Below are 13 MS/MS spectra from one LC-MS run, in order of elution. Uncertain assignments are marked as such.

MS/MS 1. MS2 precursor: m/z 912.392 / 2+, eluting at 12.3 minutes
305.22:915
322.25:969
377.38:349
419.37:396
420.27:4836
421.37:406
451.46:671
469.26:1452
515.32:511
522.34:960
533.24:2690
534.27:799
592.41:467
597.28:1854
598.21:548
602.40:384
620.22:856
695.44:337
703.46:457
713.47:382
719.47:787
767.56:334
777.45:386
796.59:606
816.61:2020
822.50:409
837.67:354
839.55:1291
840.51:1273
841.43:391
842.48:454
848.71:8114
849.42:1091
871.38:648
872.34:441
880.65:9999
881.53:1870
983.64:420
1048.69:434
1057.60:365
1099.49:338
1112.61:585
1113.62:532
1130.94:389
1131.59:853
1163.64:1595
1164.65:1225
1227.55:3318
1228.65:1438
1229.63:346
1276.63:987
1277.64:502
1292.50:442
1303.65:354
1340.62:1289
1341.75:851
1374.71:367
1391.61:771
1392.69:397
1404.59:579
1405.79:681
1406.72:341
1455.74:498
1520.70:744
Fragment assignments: y3 at 469.26; y4 at 597.28; y11 at 1404.59; b1 at 420.27; b2 at 533.24; b3 at 620.22; b4 at 767.56; b7 at 1112.61; b8 at 1227.55; b2-H2O at 515.32; b3-H2O at 602.40; a3 at 592.41; b2 M+1 at 534.27; y4 M+1 at 598.21; b8 M+1 at 1228.65
Top candidate: (+304.21)-DLSM(+15.99)SEEDQM(+31.99)MR
Confidence: 45%
Next best: (+304.21)-DLSM(+15.99)SEEDQMM(+31.99)R [45%]
The peaks do not settle the modification site.

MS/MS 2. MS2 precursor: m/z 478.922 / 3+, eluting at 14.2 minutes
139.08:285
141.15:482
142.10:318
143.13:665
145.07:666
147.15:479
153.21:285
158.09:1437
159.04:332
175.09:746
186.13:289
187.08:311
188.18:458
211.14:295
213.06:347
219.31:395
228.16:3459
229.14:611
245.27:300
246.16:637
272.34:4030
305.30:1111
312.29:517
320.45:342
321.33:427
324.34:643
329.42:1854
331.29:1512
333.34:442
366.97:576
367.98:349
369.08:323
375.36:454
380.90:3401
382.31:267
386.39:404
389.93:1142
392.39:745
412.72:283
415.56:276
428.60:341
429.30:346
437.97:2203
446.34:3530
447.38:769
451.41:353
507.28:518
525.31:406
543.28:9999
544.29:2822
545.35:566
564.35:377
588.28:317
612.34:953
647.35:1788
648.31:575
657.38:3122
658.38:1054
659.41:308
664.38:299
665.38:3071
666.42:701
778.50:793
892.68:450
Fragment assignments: y1 at 175.09; y3 at 331.29; y4 at 446.34; y5 at 543.28; y5++ at 272.34; y6 at 657.38; y6++ at 329.42; b1 at 392.39; b2 at 507.28; b3 at 564.35; b4 at 665.38; b5 at 778.50; b5++ at 389.93; y1-NH3 at 158.09; y4-NH3 at 429.30; b4-H2O at 647.35; b5-H2O++ at 380.90; b6-H2O++ at 437.97; y4 M+1 at 447.38; y5 M+1 at 544.29; b4-H2O M+1 at 648.31; y6 M+1 at 658.38; b4 M+1 at 666.42
Top candidate: (+304.21)-SDGTLNPN(+0.98)GVR
Confidence: 95%

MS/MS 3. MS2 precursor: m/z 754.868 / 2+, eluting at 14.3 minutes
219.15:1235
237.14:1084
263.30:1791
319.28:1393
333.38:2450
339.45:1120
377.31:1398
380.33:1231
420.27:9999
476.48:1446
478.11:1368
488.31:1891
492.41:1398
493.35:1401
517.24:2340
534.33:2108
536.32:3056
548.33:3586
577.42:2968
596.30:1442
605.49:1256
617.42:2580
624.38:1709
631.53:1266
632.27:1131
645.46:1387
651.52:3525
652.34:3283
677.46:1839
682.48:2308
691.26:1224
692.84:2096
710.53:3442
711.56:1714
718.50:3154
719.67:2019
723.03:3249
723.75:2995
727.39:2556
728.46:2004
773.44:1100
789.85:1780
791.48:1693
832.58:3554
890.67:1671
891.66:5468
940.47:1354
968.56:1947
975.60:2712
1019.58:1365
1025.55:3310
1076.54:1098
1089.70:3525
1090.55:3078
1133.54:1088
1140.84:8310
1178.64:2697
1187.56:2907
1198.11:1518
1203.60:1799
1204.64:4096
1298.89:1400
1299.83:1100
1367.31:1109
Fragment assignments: y5 at 677.46; y5++ at 339.45; y6 at 791.48; y8 at 975.60; y8++ at 488.31; y9 at 1089.70; b1 at 420.27; b2 at 534.33; b3 at 605.49; b4 at 718.50; b5 at 832.58; b8 at 1187.56; y6-H2O at 773.44; b2-NH3 at 517.24; a3 at 577.42; y9 M+1 at 1090.55
Top candidate: (+304.21)-N(+0.98)NALNPEEM(+15.99)R
Confidence: 80%
Next best: (+304.21)-N(+0.98)NALNP(+15.99)EEMR [15%]
The peaks do not settle the modification site.

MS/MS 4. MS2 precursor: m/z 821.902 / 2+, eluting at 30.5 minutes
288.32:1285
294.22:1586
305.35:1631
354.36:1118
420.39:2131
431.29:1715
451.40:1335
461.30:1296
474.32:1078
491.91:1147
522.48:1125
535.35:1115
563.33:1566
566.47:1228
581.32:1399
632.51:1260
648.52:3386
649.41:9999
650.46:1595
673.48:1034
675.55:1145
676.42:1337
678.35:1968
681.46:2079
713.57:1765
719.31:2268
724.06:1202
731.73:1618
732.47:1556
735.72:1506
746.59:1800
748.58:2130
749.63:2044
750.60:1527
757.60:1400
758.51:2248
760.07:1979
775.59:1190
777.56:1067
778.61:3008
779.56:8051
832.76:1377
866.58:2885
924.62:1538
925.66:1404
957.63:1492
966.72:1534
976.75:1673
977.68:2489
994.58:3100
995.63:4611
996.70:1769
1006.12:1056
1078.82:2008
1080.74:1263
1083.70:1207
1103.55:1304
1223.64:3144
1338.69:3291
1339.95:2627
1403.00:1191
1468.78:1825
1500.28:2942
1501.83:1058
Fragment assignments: y6 at 648.52; y7 at 719.31; y8 at 866.58; y9 at 994.58; y11 at 1223.64; b1 at 420.39; b2 at 535.35; b3 at 649.41; b4 at 777.56; b5 at 924.62; b6 at 995.63; b11 at 1468.78; b3-NH3 at 632.51; b6-H2O or y9-NH3 at 977.68; b3 M+1 at 650.46; b6 M+1 at 996.70
Top candidate: (+304.21)-DN(+0.98)NQFASASLDR
Confidence: 60%
Next best: (+304.21)-DNN(+0.98)QFASASLDR [40%]
The peaks do not settle the modification site.

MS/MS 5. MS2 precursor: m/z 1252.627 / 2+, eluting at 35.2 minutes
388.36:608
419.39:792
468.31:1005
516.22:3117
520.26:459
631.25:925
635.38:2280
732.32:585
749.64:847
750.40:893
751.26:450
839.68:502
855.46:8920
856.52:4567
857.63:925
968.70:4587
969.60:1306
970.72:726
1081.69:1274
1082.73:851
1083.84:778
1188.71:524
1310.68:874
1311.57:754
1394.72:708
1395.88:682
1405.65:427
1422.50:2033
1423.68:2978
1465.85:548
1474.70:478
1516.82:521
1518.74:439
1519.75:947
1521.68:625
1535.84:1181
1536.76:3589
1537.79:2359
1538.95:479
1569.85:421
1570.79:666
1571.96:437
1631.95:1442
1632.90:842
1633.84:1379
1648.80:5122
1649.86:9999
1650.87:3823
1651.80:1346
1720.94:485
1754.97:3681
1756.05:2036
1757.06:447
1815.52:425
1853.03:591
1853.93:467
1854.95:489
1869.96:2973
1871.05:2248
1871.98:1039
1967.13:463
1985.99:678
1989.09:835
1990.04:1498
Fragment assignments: y3 at 388.36; y4 at 516.22; y7 at 855.46; y8 at 968.70; y9 at 1081.69; y13 at 1569.85; y15 at 1754.97; y16 at 1869.96; b1 at 419.39; b2 at 520.26; b3 at 635.38; b4 at 750.40; b9 at 1310.68; b10 at 1423.68; b11 at 1536.76; b12 at 1649.86; b15 at 1989.09; y12-NH3 at 1465.85; y16-NH3 at 1853.03; b4-H2O at 732.32; b10-H2O at 1405.65; b11-H2O at 1518.74; b11-NH3 at 1519.75; b12-H2O at 1631.95; b4 M+1 at 751.26; y7 M+1 at 856.52; y8 M+1 at 969.60; y9 M+1 at 1082.73; b9 M+1 at 1311.57; b11 M+1 at 1537.79; b12-H2O M+1 at 1632.90; b12 M+1 at 1650.87; y15 M+1 at 1756.05; y16-NH3 M+1 at 1853.93; y16 M+1 at 1871.05
Top candidate: (+304.21)-NTN(+0.98)DANSC(+57.02)QIIIPQNQVNR
Confidence: 95%

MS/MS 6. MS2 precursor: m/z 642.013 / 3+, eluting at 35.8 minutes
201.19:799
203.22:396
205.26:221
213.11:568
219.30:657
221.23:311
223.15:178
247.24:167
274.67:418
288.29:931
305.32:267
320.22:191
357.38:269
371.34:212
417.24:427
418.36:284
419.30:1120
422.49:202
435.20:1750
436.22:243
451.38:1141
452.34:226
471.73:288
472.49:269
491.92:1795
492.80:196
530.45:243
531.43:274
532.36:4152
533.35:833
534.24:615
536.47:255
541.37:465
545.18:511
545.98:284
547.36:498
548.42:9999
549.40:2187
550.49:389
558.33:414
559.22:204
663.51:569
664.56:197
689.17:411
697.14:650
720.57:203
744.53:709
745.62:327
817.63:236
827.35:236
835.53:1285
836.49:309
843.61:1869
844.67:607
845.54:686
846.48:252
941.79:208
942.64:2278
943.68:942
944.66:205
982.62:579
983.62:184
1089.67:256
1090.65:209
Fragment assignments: y1 at 451.38; y2 at 548.42; y3 at 663.51; y4 at 720.57; y5 at 835.53; y6 at 982.62; y6++ at 491.92; y7++ at 541.37; y10++ at 697.14; b1 at 419.30; b2 at 532.36; b4 at 744.53; b5 at 843.61; b6 at 942.64; b7 at 1089.67; y2-H2O at 530.45; y2-NH3 at 531.43; y1 M+1 at 452.34; b2 M+1 at 533.35; y2 M+1 at 549.40; y3 M+1 at 664.56; b4 M+1 at 745.62; y5 M+1 at 836.49; b5 M+1 at 844.67; b6 M+1 at 943.68; y6 M+1 at 983.62; b7 M+1 at 1090.65
Top candidate: (+304.21)-NLPDVVM(+15.99)N(+0.98)GDPK(+304.21)
Confidence: 98%

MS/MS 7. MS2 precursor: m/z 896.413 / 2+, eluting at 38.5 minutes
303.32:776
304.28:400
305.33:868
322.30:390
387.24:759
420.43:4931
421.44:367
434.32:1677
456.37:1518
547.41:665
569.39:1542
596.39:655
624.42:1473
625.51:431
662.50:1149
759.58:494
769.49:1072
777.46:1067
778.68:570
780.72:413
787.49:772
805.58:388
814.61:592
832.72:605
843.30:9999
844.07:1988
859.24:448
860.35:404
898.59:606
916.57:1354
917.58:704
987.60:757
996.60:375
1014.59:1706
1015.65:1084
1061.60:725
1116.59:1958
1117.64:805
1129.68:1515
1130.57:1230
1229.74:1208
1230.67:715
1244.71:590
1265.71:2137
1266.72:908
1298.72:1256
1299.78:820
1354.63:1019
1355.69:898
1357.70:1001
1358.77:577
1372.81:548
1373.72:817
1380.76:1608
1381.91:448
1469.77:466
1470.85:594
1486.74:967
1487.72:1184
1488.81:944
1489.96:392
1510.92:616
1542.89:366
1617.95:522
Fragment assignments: y6 at 805.58; b1 at 420.43; b3 at 624.42; b5 at 916.57; b6 at 987.60; b7 at 1116.59; b8 at 1229.74; b11 at 1617.95; y10-NH3 at 1298.72; y11-H2O at 1354.63; b4-H2O at 769.49; b5-H2O at 898.59; a3 at 596.39; a4 at 759.58; b1 M+1 at 421.44; b3 M+1 at 625.51; b5 M+1 at 917.58; b7 M+1 at 1117.64; b8 M+1 at 1230.67; y10-NH3 M+1 at 1299.78
Top candidate: (+304.21)-DGFYEAELC(+57.02)P(+15.99)DR
Confidence: 65%

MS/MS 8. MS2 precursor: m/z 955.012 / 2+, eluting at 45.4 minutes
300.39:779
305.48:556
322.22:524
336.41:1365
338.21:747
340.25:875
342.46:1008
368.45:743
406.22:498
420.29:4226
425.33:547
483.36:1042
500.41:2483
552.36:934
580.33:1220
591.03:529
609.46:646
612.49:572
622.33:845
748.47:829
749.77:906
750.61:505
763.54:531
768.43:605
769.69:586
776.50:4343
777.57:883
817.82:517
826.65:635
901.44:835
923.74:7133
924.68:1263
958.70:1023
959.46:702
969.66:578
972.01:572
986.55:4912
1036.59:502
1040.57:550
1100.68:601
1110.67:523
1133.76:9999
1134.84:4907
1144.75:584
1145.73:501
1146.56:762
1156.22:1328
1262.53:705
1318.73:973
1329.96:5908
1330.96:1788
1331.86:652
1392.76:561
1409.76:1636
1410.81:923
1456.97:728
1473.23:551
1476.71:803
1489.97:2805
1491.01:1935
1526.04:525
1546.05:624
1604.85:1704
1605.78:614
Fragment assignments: y4 at 500.41; y8 at 826.65; y9 at 923.74; y10 at 1036.59; y11 at 1133.76; y13 at 1329.96; y14 at 1489.97; b1 at 420.29; b2 at 580.33; b4 at 776.50; b6 at 986.55; b11 at 1409.76; y4-NH3 at 483.36; b11-NH3 at 1392.76; a2 at 552.36; a4 at 748.47; a6 at 958.70; b4 M+1 at 777.57; y9 M+1 at 924.68; y11 M+1 at 1134.84; y13 M+1 at 1330.96; b11 M+1 at 1410.81; y14 M+1 at 1491.01
Top candidate: (+304.21)-DC(+57.02)PVPLPGD(-18.01)GDLLVR
Confidence: 45%
Next best: (+304.21)-DC(+57.02)PVPLPGDGD(-18.01)LLVR [45%]
The peaks do not settle the modification site.

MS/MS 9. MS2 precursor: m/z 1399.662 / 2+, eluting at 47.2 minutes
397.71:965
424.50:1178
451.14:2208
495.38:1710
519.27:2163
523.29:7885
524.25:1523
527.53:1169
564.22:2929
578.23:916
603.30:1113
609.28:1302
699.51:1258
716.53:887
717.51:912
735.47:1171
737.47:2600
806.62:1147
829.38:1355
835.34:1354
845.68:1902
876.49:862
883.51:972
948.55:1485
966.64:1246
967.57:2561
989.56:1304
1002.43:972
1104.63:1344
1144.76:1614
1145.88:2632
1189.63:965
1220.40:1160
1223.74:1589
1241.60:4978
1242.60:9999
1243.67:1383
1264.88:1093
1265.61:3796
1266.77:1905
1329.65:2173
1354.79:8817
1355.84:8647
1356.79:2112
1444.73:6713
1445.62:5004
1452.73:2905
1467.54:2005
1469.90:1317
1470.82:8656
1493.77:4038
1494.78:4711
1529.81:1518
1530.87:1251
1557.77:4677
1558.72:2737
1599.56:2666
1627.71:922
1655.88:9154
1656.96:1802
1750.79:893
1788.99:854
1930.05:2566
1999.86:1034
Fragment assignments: y5 at 603.30; y6 at 716.53; y7 at 845.68; y10 at 1144.76; y11 at 1241.60; y12 at 1354.79; y13 at 1469.90; y13++ at 735.47; y15 at 1655.88; b1 at 523.29; b8 at 1329.65; b9 at 1444.73; b10 at 1557.77; y6-NH3 at 699.51; y11-H2O at 1223.74; y13-NH3 at 1452.73; a1 at 495.38; a5 at 1002.43; b1 M+1 at 524.25; y12 M+1 at 1355.84; b9 M+1 at 1445.62; b10 M+1 at 1558.72; y15 M+1 at 1656.96
Top candidate: (+304.21)-W(+31.99)M(+15.99)EAC(+57.02)LGEDLPPTTELEEGLR
Confidence: 90%

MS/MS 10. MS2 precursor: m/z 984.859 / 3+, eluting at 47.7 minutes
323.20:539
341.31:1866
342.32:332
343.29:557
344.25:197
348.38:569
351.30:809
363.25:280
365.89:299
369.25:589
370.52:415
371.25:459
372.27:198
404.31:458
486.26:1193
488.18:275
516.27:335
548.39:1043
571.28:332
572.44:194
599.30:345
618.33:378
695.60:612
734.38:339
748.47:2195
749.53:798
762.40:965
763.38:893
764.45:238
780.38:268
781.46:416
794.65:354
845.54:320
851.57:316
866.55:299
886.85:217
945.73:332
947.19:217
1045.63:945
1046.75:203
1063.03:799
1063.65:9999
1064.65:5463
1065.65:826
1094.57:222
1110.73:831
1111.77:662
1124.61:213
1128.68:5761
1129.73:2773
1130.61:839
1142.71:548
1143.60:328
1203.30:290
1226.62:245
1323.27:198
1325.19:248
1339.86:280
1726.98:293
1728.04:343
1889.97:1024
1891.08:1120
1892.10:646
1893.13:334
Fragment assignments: y2 at 548.39; y3 at 695.60; y3++ at 348.38; y4 at 794.65; y5 at 851.57; y7 at 1063.65; y8 at 1226.62; y9 at 1339.86; y12 at 1728.04; b1 at 404.31; b4 at 748.47; b5 at 845.54; b8 at 1128.68; b13 at 1726.98; b14 at 1889.97; b14++ at 945.73; b19++ at 1203.30; b8-H2O at 1110.73; y7-H2O or y16-H2O++ at 1045.63; b4 M+1 at 749.53; y7 M+1 at 1064.65; b8-H2O M+1 at 1111.77; b14 M+1 at 1891.08
Top candidate: (+304.21)-VQTDPPSVPIC(+57.02)DLYPN(+0.98)GVFPK(+304.21)
Confidence: 95%

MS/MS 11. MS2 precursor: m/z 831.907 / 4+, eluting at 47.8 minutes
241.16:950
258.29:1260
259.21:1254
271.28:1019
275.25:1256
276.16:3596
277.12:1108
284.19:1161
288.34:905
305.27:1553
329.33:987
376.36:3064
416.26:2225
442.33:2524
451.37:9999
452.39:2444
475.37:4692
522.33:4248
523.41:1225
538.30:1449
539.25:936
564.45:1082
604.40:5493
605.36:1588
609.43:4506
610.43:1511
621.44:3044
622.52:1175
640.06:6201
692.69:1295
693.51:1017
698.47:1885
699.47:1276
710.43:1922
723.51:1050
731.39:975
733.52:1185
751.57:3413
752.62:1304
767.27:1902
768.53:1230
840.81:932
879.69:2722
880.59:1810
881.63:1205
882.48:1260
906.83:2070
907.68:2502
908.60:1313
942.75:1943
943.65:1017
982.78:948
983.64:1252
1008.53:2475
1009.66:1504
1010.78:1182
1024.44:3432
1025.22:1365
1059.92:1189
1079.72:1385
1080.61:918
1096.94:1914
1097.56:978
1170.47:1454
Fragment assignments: y1 at 451.37; y2 at 522.33; y3 at 609.43; y3++ at 305.27; y4 at 710.43; y14++ at 942.75; y15++ at 1024.44; b1 at 376.36; b2 at 475.37; b3 at 604.40; b4 at 751.57; b6 at 1008.53; b7 at 1079.72; b9++ at 640.06; b15++ at 983.64; a4 at 723.51; y1 M+1 at 452.39; y2 M+1 at 523.41; b3 M+1 at 605.36; y3 M+1 at 610.43; b4 M+1 at 752.62; b6 M+1 at 1009.66; b7 M+1 at 1080.61
Top candidate: (+304.21)-AVEFQEAQAYADDNSLLFM(+15.99)ETSAK(+304.21) plus a sodium ion in place of a proton (+21.982 Da), site not determined
Confidence: 90%

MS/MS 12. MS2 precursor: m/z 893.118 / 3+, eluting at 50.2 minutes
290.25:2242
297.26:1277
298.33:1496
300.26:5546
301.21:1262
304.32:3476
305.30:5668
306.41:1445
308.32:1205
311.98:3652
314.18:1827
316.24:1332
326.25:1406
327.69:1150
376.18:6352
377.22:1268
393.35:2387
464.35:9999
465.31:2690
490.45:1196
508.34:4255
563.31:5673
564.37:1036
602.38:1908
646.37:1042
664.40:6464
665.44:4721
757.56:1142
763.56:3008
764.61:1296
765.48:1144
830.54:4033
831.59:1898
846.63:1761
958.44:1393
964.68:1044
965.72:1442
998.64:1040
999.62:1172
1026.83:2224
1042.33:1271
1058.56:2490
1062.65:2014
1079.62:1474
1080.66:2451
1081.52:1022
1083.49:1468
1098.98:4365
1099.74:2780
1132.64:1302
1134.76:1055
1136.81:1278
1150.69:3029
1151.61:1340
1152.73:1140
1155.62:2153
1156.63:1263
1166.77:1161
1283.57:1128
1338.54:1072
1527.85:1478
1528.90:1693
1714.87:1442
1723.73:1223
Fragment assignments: y2 at 393.35; y3 at 464.35; y4 at 563.31; y5 at 664.40; y6 at 763.56; y8 at 964.68; y9 at 1079.62; y10 at 1150.69; b1 at 376.18; b3 at 602.38; b5 at 830.54; b7 at 1026.83; b8 at 1155.62; b11 at 1527.85; b15++ at 958.44; y5-H2O at 646.37; y9-NH3 at 1062.65; b18-H2O++ at 1098.98; b16-H2O++ or a7 at 998.64; b1 M+1 at 377.22; y3 M+1 at 465.31; y4 M+1 at 564.37; b5 M+1 at 831.59; b8 M+1 at 1156.63; b11 M+1 at 1528.90
Top candidate: (+304.21)-APEIDPVEC(+57.02)LVADNSVTVAW(+31.99)R
Confidence: 85%

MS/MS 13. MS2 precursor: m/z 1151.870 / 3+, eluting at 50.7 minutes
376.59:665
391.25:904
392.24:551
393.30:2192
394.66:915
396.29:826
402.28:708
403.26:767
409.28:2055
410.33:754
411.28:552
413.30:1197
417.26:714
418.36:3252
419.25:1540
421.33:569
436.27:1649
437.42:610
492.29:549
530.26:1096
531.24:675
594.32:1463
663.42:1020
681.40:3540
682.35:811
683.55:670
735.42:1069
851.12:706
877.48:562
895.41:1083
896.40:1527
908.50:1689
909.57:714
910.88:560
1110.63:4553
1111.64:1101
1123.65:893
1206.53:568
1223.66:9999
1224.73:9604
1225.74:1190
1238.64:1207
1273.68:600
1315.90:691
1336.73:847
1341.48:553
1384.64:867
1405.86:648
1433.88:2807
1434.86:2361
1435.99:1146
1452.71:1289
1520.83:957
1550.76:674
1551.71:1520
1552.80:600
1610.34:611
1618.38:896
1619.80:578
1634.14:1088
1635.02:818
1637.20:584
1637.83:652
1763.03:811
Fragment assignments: y12 at 1384.64; y15++ at 910.88; y22++ at 1273.68; b1 at 418.36; b6 at 908.50; b8 at 1110.63; b9 at 1223.66; b11 at 1433.88; b12 at 1520.83; b14 at 1763.03; y3-H2O at 402.28; y3-NH3 at 403.26; b21-H2O++ at 1336.73; a11 at 1405.86; b6 M+1 at 909.57; b8 M+1 at 1111.64; b9 M+1 at 1224.73; b11 M+1 at 1434.86
Top candidate: (+304.21)-LM(+15.99)SANASDLPLSIEC(+57.02)FM(+31.99)NDIDVSGTMNR
Confidence: 25%
Next best: (+304.21)-LM(+15.99)SANASDLPLSIEC(+57.02)FMNDIDVSGTM(+31.99)NR [10%]
The peaks do not settle the modification site.

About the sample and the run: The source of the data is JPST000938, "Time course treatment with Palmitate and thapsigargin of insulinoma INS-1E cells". The sample originates from Rattus rattus. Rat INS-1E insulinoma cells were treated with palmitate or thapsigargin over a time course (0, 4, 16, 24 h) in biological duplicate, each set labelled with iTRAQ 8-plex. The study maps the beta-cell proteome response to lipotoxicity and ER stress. Protease used: trypsin. For these measurements the instrument was LTQ Orbitrap Velos and fragmentation was done by CID. Fragment masses are of low resolution, good to about 0.5 m/z.